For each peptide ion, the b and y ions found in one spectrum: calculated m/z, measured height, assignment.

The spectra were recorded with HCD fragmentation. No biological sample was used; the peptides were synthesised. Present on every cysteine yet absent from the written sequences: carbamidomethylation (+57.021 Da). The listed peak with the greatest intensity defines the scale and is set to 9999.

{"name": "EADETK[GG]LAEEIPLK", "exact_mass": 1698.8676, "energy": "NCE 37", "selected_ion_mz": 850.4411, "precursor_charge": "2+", "peaks": [[147.113,2700,"y1+"],[201.087,700,"b2+"],[260.197,1700,"y2+"],[316.114,500,"b3+"],[357.250,9999,"y3+"],[445.157,300,"b4+"],[470.334,1300,"y4+"],[546.204,200,"b5+"],[599.376,400,"y5+"],[728.419,700,"y6+"],[788.342,200,"b6+"],[799.456,1700,"y7+"],[901.426,200,"b7+"],[912.540,1300,"y8+"],[1154.678,300,"y9+"],[1230.548,100,"b10+"],[1255.726,200,"y10+"]]}

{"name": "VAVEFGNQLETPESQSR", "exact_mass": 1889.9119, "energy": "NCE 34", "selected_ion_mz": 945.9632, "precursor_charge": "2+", "peaks": [[171.113,4499,"b2+"],[175.119,1899,"y1+"],[262.151,1100,"y2+"],[270.181,1899,"b3+"],[399.224,1000,"b4+"],[477.242,3899,"y4+"],[703.337,9999,"y6+"],[717.357,700,"b7+"],[804.385,5600,"y7+"],[933.427,5898,"y8+"],[1046.511,5898,"y9+"],[1174.570,2199,"y10+"],[1288.613,1800,"y11+"],[1345.634,5698,"y12+"],[1492.703,2500,"y13+"],[1621.745,1400,"y14+"]]}

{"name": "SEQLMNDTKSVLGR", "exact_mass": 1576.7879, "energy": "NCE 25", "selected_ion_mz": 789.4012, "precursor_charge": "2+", "peaks": [[175.119,1300,"y1+"],[217.082,1999,"b2+"],[232.140,3100,"y2+"],[345.140,9198,"b3+"],[345.224,2500,"y3+"],[444.293,1200,"y4+"],[458.225,6298,"b4+"],[495.272,300,"y9++"],[531.325,4299,"y5+"],[560.793,2199,"y10++"],[589.265,1800,"b5+"],[617.335,4199,"y11++"],[659.420,1400,"y6+"],[681.364,9599,"y12++"],[703.308,400,"b6+"],[745.885,600,"y13++"],[760.468,4399,"y7+"],[818.335,1400,"b7+"],[875.495,3200,"y8+"],[919.383,500,"b8+"],[989.537,9799,"y9+"],[1120.578,9999,"y10+"],[1134.510,500,"b10+"],[1233.662,3899,"y11+"],[1346.662,1300,"b12+"],[1361.721,800,"y12+"],[1403.683,400,"b13+"]]}

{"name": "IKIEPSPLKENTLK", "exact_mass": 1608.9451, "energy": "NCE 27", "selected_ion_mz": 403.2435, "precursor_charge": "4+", "peaks": [[147.113,1000,"y1+"],[242.186,600,"b2+"],[242.660,200,"b4++"],[260.197,300,"y2+"],[291.186,1000,"b5++"],[314.859,2300,"y8+++"],[334.703,500,"b6++"],[355.270,200,"b3+"],[361.245,200,"y3+"],[366.716,500,"y6++"],[376.220,600,"y10+++"],[423.258,1000,"y7++"],[471.785,9999,"y8++"],[475.287,400,"y4+"],[484.313,1000,"b4+"],[488.620,200,"b13+++"],[499.628,600,"y13+++"],[515.301,1000,"y9++"],[563.827,600,"y10++"],[581.366,300,"b5+"],[604.330,1700,"y5+"],[668.398,200,"b6+"],[675.885,100,"b12++"],[684.890,100,"y12++"],[732.425,2500,"y6+"],[845.509,1100,"y7+"],[942.562,200,"y8+"]]}

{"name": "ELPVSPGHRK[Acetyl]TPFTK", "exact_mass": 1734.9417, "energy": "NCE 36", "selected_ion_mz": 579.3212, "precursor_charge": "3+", "peaks": [[147.113,900,"y1+"],[243.134,600,"b2+"],[248.160,1700,"y2+"],[492.282,1500,"y4+"],[526.287,100,"b5+"],[528.801,400,"y8++"],[557.312,600,"y9++"],[605.838,6000,"y10++"],[649.354,9999,"y11++"],[698.888,3100,"y12++"],[747.415,4699,"y13++"],[763.435,100,"y6+"],[919.536,300,"y7+"],[1056.595,300,"y8+"],[1113.616,400,"y9+"],[1210.669,1000,"y10+"],[1297.701,600,"y11+"]]}

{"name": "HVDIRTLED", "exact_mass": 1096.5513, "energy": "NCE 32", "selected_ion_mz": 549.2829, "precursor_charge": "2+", "peaks": [[134.045,600,"y1+"],[237.135,3300,"b2+"],[352.162,800,"b3+"],[361.701,300,"b6++"],[418.243,500,"b7++"],[465.246,200,"b4+"],[482.764,1400,"b8++"],[633.320,500,"y5+"],[746.404,5200,"y6+"],[861.431,9999,"y7+"],[960.500,4799,"y8+"]]}

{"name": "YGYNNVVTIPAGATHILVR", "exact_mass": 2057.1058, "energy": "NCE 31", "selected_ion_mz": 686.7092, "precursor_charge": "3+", "peaks": [[175.119,400,"y1+"],[221.092,600,"b2+"],[274.187,100,"y2+"],[319.211,300,"y5++"],[369.735,100,"y6++"],[384.155,300,"b3+"],[387.271,400,"y3+"],[433.764,600,"y8++"],[469.283,500,"y9++"],[498.198,400,"b4+"],[500.355,400,"y4+"],[517.809,9999,"y10++"],[574.351,1000,"y11++"],[612.241,300,"b5+"],[624.875,200,"y12++"],[637.414,700,"y5+"],[674.409,700,"y13++"],[711.310,600,"b6+"],[738.462,700,"y6+"],[809.499,300,"y7+"],[866.521,1100,"y8+"],[911.426,100,"b8+"],[937.558,900,"y9+"],[1034.611,6298,"y10+"],[1147.695,200,"y11+"],[1248.742,400,"y12+"],[1347.811,200,"y13+"]]}

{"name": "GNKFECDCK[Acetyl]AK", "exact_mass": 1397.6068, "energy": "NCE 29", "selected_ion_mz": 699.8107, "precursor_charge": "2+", "peaks": [[147.113,1400,"y1+"],[172.072,600,"b2+"],[218.150,1400,"y2+"],[300.167,1100,"b3+"],[388.255,1000,"y3+"],[447.235,3200,"b4+"],[548.286,3100,"y4+"],[550.231,200,"y8++"],[576.278,1200,"b5+"],[614.278,6401,"y9++"],[663.313,1600,"y5+"],[671.300,1000,"y10++"],[736.308,300,"b6+"],[823.344,4399,"y6+"],[851.335,800,"b7+"],[952.386,7997,"y7+"],[1011.366,400,"b8+"],[1099.455,9999,"y8+"],[1181.471,400,"b9+"],[1227.550,600,"y9+"],[1252.509,700,"b10+"]]}

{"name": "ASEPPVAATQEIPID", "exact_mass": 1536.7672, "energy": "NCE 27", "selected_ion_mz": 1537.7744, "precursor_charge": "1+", "peaks": [[344.182,1100,"y3+"],[457.266,300,"y4+"],[581.293,1000,"b6+"],[652.330,3000,"b7+"],[723.367,2600,"b8+"],[824.415,1600,"b9+"],[952.473,1600,"b10+"],[1081.516,5497,"b11+"],[1194.600,9999,"b12+"],[1250.663,2099,"y12+"],[1291.653,400,"b13+"]]}